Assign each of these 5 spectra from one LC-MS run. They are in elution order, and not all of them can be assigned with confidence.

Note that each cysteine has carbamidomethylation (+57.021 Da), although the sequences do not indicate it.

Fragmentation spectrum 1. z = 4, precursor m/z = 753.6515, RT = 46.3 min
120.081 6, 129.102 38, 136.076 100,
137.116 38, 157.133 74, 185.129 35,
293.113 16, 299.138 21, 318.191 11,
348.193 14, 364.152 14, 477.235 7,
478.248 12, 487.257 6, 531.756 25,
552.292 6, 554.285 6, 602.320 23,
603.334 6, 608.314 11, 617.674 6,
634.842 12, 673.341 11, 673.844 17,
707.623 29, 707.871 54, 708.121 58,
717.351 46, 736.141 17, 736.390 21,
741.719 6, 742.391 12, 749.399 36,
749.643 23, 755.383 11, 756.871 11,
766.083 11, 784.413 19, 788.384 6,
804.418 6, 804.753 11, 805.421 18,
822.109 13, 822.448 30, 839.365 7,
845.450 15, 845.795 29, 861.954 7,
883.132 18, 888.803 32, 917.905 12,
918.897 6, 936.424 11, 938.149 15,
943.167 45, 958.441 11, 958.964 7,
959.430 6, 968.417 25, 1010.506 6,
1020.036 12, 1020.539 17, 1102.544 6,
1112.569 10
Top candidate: ALYEALKENEKLHKEIEQKDNEIAR - high
Monoisotopic mass: 3010.5724 Da
Error: +1.5 ppm
Bond coverage: 15 of 24
Observed mass: 3010.577 Da
Fragment assignments:
602.320	y5
717.351	y6
845.450	y7
487.257	y8 2+
1102.544	y9
608.314	y10 2+
805.421	y13 2+
861.954	y14 2+
617.674	y15 3+
741.719	y18 3+
784.413	y19 3+
822.109	y20 3+
845.795	y21 3+
888.803	y22 3+
943.167	y23 3+
707.623	y23 4+
185.129	b2
348.193	b3
477.235	b4
1020.036	b17 2+
478.248	y8-H2O 2+
157.133	a2
749.399	precursor-NH3 4+
293.113	internal-YE
364.152	internal-YEA
136.076	immonium Y
707.871	y23 4+ isotope
708.121	y23 4+ 2nd isotope
749.643	precursor-NH3 4+ isotope
822.448	y20 3+ isotope
1020.539	b17 2+ isotope

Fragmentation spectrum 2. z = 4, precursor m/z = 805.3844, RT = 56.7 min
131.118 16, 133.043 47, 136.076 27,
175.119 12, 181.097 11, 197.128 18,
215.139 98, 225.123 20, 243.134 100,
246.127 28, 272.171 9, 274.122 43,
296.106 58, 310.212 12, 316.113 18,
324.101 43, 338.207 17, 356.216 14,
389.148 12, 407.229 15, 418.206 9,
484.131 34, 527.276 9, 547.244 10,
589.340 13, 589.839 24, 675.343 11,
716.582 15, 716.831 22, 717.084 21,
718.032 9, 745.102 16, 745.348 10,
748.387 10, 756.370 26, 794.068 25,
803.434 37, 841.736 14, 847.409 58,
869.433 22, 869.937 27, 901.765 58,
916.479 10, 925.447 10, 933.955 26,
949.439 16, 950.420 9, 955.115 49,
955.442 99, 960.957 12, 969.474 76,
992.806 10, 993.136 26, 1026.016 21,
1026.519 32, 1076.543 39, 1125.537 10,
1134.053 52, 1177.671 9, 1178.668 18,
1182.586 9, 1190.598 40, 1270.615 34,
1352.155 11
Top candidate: ELICYCLDTIAENQAKNEHLQKENER - high
Monoisotopic mass: 3217.5132 Da
Error: -1.5 ppm
Bond coverage: 19 of 25
Observed mass: 3217.508 Da
Fragment assignments:
175.119	y1
418.206	y3
547.244	y4
675.343	y5
916.479	y7
527.276	y8 2+
1182.586	y9
748.387	y12 2+
869.433	y14 2+
933.955	y15 2+
969.474	y16 2+
1026.016	y17 2+
1076.543	y18 2+
718.032	y18 3+
1134.053	y19 2+
756.370	y19 3+
1190.598	y20 2+
794.068	y20 3+
1270.615	y21 2+
847.409	y21 3+
1352.155	y22 2+
901.765	y22 3+
955.115	y23 3+
716.582	y23 4+
992.806	y24 3+
243.134	b2
356.216	b3
925.447	y15-NH3 2+
960.957	y16-NH3 2+
1125.537	y19-NH3 2+
225.123	b2-H2O
338.207	b3-H2O
215.139	a2
246.127	internal-IC-CO
274.122	internal-IC
296.106	internal-CY-CO
324.101	internal-CY
389.148	internal-CLD
484.131	internal-CYC
133.043	immonium C(cam)
136.076	immonium Y
716.831	y23 4+ isotope
717.084	y23 4+ 2nd isotope
869.937	y14 2+ isotope
955.442	y23 3+ isotope
993.136	y24 3+ isotope
1026.519	y17 2+ isotope

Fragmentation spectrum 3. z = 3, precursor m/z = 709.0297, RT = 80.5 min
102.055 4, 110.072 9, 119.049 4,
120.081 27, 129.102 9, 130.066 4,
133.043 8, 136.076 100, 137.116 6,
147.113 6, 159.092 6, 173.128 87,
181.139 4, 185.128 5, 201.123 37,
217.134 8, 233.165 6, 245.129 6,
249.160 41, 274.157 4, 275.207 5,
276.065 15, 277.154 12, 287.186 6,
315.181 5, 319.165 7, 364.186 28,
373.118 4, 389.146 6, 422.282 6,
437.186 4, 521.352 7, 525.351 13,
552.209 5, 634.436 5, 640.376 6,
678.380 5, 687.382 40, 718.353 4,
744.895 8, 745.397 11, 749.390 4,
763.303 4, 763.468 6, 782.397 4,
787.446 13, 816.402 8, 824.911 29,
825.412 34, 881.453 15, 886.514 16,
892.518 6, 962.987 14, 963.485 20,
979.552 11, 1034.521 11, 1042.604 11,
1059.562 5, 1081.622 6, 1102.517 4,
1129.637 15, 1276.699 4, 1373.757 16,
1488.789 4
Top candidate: SLYICDPFSGVVFDHLKK - high
Monoisotopic mass: 2124.0714 Da
Error: -1.9 ppm
Bond coverage: 14 of 17
Observed mass: 2124.067 Da
Fragment assignments:
147.113	y1
275.207	y2
525.351	y4
640.376	y5
787.446	y6
886.514	y7
1042.604	y9
1129.637	y10
1276.699	y11
1373.757	y12
687.382	y12 2+
1488.789	y13
744.895	y13 2+
824.911	y14 2+
881.453	y15 2+
962.987	y16 2+
201.123	b2
364.186	b3
129.102	y1-H2O
678.380	y12-H2O 2+
816.402	y14-NH3 2+
173.128	a2
217.134	internal-PF-CO
245.129	internal-PF
249.160	internal-LY-CO
276.065	internal-CD
277.154	internal-LY
373.118	internal-CDP
389.146	internal-ICD
437.186	internal-YIC
552.209	internal-YICD
110.072	immonium H
120.081	immonium F
133.043	immonium C(cam)
136.076	immonium Y
745.397	y13 2+ isotope
825.412	y14 2+ isotope
963.485	y16 2+ isotope

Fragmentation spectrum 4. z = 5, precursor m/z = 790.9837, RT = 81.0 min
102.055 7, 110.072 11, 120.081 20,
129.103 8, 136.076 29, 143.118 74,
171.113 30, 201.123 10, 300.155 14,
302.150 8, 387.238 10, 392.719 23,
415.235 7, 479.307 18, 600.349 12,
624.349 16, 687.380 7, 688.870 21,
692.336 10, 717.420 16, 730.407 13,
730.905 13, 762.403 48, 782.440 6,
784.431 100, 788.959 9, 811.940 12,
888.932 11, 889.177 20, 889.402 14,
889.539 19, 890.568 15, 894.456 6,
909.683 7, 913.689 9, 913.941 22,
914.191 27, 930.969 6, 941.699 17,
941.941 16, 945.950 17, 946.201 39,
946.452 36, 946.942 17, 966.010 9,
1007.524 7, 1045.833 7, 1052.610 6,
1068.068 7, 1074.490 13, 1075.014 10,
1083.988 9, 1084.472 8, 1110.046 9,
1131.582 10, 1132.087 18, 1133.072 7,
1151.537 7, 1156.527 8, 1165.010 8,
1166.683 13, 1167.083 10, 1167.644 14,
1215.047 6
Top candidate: GLEVTDDSPKYNYHLDSSGSYVFENTVATVM(ox)ALRR - low
Observed mass: 3949.882 Da
Fragment assignments:
624.349	y11 2+
688.870	y12 2+
762.403	y13 2+
811.940	y14 2+
1110.046	y20 2+
171.113	b2
300.155	b3
1165.010	b21 2+
730.407	y13-CH4SO 2+
1074.490	b20-H2O 2+
143.118	a2
102.055	immonium E
110.072	immonium H
120.081	immonium F
136.076	immonium Y
730.905	y13-CH4SO 2+ isotope

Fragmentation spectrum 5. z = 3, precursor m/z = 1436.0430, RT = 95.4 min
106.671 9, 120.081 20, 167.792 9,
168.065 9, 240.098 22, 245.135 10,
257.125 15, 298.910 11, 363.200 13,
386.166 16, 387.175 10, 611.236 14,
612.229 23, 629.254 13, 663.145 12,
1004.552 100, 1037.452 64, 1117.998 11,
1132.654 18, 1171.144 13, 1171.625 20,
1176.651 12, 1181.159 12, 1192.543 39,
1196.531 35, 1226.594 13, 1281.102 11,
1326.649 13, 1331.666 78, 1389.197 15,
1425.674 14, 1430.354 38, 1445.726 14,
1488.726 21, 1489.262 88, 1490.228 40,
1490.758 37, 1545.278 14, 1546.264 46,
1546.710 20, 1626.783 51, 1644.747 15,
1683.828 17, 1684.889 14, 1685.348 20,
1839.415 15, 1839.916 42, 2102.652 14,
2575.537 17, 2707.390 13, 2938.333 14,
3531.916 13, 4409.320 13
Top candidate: QQEQDPTNLYISNLPLSMDEQELENMLKPFGQVISTR - fairly high
Monoisotopic mass: 4305.0933 Da
Error: +3.2 ppm
Bond coverage: 10 of 36
Observed mass: 4305.107 Da
Fragment assignments:
363.200	y3
1004.552	y9
1132.654	y10
1226.594	y21 2+
1331.666	y23 2+
1488.726	y26 2+
1545.278	y27 2+
1839.415	y32 2+
257.125	b2
386.166	b3
629.254	b5
240.098	b2-NH3
611.236	b5-H2O
612.229	b5-NH3
1037.452	b9-NH3
1626.783	b14-H2O
1430.354	precursor-NH3 3+
120.081	immonium F
1839.916	y32 2+ isotope

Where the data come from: Sample organism: Homo sapiens. Protease: trypsin. Fragmentation method: HCD.